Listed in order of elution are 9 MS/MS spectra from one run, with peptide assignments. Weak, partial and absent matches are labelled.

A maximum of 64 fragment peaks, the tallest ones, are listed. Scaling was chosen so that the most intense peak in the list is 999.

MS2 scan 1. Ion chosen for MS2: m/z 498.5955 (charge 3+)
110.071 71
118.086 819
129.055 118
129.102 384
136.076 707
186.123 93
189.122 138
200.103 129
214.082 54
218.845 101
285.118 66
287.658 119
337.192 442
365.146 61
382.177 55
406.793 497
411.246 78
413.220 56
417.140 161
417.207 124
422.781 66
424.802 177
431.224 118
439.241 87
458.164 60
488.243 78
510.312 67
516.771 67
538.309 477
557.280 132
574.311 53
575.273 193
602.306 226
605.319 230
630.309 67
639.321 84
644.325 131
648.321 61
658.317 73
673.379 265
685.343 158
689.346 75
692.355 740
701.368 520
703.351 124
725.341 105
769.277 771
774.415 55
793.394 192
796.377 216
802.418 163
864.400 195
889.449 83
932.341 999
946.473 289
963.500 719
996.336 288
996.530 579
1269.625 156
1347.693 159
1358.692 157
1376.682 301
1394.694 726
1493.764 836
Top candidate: VPRGQYTSGKGSSAV - almost certain, 99%
Cleavages seen: 8 of 14 | Observed mass: 1492.765 Da
Fragment ions: 1493.764 is precursor, 118.086 is y1, 692.355 is y8, 1394.694 is y14, 136.076 is imm(Y), 701.368 is b6, 538.309 is b5, 1376.682 is b14, 946.473 is b9, 673.379 is a6, 605.319 is y7, 602.306 is PRGQY internal, 793.394 is y9, 802.418 is b7, 1358.692 is b14-H2O, 189.122 is y2, 644.325 is b13-H2O^2, 703.351 is PRGQYT internal, 439.241 is PRGQ internal, 889.449 is b8, 689.346 is y14-NH3^2, 510.312 is a5

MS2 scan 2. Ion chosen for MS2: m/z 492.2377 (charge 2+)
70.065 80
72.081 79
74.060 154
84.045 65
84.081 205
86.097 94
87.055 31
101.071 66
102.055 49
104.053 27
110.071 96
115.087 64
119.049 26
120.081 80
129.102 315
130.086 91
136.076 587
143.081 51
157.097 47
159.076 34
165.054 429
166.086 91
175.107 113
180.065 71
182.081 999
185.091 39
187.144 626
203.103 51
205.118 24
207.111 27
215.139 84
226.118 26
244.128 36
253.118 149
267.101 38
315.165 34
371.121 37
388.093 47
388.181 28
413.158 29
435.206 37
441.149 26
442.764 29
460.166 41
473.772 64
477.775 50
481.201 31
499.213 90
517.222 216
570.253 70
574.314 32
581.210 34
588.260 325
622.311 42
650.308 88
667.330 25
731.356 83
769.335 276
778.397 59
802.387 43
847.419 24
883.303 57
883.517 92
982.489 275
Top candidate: TIKDGSEAY - about even, 50%; alternatively another sequence or form - about even, 50%
Observed mass: 982.461 Da
Fragment ions: 182.081 is y1, 187.144 is a2, 136.076 is imm(Y), 769.335 is y7, 84.081 is imm(K-NH3), 74.060 is a1, 253.118 is y2, 86.097 is imm(L/I), 215.139 is b2, 731.356 is b7, 84.045 is imm(E-H2O), 102.055 is imm(E), 802.387 is b8, 244.128 is KD internal, 388.181 is KDGS internal

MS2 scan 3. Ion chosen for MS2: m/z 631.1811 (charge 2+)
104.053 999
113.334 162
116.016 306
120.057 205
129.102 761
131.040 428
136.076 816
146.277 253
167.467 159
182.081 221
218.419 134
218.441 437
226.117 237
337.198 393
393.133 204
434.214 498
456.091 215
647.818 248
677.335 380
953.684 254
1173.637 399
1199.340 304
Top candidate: no reliable match
Observed mass: 1260.348 Da

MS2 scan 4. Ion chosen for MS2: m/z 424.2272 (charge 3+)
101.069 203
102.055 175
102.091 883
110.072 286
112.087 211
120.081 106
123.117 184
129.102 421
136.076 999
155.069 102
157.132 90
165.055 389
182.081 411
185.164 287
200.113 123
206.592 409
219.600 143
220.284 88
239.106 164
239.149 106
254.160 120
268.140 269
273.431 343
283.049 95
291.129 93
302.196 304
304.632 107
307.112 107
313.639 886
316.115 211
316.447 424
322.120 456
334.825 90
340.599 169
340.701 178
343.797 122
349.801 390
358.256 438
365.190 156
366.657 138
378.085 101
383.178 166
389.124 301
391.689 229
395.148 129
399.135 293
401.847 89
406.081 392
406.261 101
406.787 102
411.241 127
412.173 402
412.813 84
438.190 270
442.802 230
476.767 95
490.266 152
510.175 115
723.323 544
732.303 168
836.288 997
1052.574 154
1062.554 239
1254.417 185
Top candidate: no peptide assigned
Observed mass: 1269.660 Da

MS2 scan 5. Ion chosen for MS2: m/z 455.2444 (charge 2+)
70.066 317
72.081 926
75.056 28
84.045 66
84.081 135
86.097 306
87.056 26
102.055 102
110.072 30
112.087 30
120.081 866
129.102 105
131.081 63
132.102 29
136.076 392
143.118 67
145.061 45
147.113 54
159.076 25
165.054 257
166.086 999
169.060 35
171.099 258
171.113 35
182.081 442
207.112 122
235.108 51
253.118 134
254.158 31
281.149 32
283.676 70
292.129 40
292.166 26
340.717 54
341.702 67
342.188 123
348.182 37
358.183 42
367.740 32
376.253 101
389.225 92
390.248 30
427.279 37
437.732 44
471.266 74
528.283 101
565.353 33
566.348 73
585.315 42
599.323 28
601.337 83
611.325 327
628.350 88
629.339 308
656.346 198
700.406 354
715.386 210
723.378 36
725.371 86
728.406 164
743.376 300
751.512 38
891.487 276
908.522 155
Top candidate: RSNIGTVY - highly likely, 90%
Cleavages seen: 4 of 7 | Observed mass: 908.474 Da
Fragment ions: 72.081 is imm(V), 182.081 is y1, 136.076 is imm(Y), 700.406 is a7, 611.325 is b6-H2O, 629.339 is b6, 86.097 is imm(L/I), 728.406 is b7, 471.266 is b4, 358.183 is b3, 281.149 is y2, 112.087 is imm(R-NH3), 87.056 is imm(N)

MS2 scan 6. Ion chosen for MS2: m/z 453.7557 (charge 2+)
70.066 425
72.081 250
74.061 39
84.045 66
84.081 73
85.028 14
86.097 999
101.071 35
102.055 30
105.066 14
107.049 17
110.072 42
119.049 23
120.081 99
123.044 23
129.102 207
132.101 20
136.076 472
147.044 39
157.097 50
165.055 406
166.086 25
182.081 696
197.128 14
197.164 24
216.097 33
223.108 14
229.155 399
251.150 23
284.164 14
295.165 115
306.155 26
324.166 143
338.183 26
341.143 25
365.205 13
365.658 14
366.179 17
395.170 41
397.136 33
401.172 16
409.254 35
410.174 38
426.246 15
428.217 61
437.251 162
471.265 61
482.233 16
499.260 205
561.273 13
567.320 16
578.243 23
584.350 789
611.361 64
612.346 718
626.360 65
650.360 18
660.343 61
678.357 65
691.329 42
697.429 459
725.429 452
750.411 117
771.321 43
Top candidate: GVDRAILY - highly likely, 90%
Cleavages seen: 4 of 7 | Observed mass: 905.497 Da
Fragment ions: 86.097 is imm(L/I), 584.350 is a6, 612.346 is b6, 182.081 is y1, 136.076 is imm(Y), 697.429 is a7, 725.429 is b7, 72.081 is imm(V), 129.102 is a2, 499.260 is b5, 750.411 is y6, 295.165 is y2, 471.265 is a5, 157.097 is b2, 482.233 is b5-NH3

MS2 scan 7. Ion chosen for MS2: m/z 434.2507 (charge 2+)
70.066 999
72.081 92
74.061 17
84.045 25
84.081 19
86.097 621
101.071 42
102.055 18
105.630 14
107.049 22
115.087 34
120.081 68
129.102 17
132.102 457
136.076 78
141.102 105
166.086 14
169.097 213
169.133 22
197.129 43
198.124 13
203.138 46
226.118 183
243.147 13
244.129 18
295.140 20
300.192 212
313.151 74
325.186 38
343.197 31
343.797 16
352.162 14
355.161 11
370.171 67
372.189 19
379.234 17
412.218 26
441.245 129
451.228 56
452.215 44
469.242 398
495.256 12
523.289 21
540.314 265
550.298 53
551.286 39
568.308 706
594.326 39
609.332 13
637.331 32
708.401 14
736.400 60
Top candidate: VPQSGVPAL - highly likely, 95%
Cleavages seen: 7 of 8 | Observed mass: 866.487 Da
Fragment ions: 70.066 is imm(P), 568.308 is b6, 86.097 is imm(L/I), 132.102 is y1, 469.242 is b5, 540.314 is a6, 169.097 is PA internal, 300.192 is y3, 226.118 is PQ internal, 441.245 is a5, 141.102 is PA-CO internal, 72.081 is imm(V), 313.151 is PQS internal, 370.171 is PQSG internal, 736.400 is b8, 451.228 is b5-H2O, 550.298 is b6-H2O, 203.138 is y2, 452.215 is b5-NH3, 197.129 is b2, 101.071 is imm(Q), 551.286 is b6-NH3, 325.186 is b3, 412.218 is b4, 84.045 is imm(Q-NH3), 169.133 is a2, 295.140 is PQS-H2O internal, 372.189 is QSGV internal, 244.129 is SGV internal, 708.401 is a8, 198.124 is PQ-CO internal

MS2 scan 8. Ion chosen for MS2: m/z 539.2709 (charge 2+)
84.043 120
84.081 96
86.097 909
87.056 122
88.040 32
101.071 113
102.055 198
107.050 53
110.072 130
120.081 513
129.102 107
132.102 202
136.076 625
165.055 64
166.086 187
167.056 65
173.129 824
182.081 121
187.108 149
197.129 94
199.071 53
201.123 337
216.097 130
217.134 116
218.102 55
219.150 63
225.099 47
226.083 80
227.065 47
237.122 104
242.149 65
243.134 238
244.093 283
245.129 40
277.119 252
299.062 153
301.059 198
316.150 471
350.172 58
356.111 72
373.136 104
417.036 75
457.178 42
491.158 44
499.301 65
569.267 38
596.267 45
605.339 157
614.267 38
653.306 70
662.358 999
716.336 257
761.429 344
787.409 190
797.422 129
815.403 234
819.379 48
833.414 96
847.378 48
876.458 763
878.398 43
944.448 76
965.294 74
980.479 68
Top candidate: not identified
Observed mass: 1076.527 Da

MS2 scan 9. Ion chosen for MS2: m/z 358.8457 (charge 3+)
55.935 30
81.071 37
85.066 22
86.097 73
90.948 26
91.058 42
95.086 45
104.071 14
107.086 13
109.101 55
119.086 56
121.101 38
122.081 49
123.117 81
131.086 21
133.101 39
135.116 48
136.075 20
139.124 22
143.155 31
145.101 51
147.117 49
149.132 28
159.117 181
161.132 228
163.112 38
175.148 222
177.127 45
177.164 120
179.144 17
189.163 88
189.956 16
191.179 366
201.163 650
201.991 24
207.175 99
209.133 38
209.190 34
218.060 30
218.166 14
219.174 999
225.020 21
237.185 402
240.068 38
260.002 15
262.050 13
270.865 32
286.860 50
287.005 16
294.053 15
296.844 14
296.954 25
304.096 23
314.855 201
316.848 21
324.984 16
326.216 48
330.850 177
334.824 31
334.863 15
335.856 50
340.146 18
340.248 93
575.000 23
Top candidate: unassigned
Observed mass: 1073.515 Da

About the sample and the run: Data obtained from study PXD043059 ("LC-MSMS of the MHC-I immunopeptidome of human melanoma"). This sample is of Homo sapiens origin. Recorded for this sample: extract: MHC class I immunoprecipitated peptides. The peptides were not produced by a protease digestion step. The experiment used orbitrap as its mass spectrometer.